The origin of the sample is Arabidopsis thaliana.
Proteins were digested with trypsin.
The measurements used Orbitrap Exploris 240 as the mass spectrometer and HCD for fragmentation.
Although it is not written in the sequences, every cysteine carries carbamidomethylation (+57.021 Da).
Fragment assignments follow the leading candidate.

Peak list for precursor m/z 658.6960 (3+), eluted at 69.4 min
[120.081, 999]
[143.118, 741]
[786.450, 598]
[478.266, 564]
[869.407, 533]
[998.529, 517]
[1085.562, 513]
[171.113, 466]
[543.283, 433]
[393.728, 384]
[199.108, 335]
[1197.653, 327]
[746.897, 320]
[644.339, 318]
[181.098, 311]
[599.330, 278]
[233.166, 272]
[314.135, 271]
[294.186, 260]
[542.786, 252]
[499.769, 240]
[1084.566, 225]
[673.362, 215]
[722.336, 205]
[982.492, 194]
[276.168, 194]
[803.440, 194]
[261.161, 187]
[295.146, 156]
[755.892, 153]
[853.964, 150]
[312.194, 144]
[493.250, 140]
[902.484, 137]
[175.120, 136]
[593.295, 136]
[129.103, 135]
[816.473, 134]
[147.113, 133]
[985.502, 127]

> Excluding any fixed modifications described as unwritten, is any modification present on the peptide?
No, nothing to report.

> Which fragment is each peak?
175.12: y1, 786.45: y7, 393.73: y7^2, 998.53: y9, 499.77: y9^2, 1085.56: y10, 543.28: y10^2, 673.36: y12^2, 746.90: y13^2, 803.44: y14^2, 853.96: y15^2, 902.48: y16^2, 171.11: b2, 143.12: a2, 181.10: internal PT-H2O, 199.11: internal PT, 233.17: internal LF-CO, 261.16: internal LF, 295.15: internal FF, 312.19: internal LPT, 120.08: immonium F

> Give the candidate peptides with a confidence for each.
GLPTLFFISPDPSKDAIR
Confidence in the match: very high